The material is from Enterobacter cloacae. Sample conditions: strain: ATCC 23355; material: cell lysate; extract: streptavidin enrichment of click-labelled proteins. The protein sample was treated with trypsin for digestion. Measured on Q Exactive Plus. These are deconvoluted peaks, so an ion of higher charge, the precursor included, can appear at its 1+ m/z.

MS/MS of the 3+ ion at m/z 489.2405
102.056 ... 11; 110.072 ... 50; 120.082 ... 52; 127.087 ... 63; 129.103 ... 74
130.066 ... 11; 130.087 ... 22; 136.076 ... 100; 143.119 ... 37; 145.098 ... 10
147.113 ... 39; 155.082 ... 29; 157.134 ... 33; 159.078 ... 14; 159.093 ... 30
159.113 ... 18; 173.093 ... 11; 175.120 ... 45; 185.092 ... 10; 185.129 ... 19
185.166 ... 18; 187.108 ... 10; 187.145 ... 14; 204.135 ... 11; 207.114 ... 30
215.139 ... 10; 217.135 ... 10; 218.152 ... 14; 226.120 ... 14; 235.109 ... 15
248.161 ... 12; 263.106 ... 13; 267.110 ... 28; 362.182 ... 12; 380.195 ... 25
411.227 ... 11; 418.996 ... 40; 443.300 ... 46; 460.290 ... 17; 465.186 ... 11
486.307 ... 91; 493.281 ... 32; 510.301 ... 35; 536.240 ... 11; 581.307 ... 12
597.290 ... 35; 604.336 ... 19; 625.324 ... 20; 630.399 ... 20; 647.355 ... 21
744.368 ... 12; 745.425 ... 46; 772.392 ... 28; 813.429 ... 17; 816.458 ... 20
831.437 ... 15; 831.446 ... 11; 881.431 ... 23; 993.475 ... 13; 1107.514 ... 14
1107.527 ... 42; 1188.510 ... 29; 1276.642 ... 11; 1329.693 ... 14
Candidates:
* [+57.0215]-THNQGVFDVYTK (65%)
* TH[+57.0215]NQGVFDVYTK (10%)
Positional isomers that this scan does not fully resolve.
Neutral mass: 1464.700 Da
Labelled peaks (best match): 110.072 = imm(H), 120.082 = imm(F), 129.103 = y1-H2O, 130.087 = y1-NH3, 136.076 = imm(Y), 147.113 = y1, 159.078 = b1, 248.161 = y2, 411.227 = y3, 510.301 = y4, 625.324 = y5, 772.392 = y6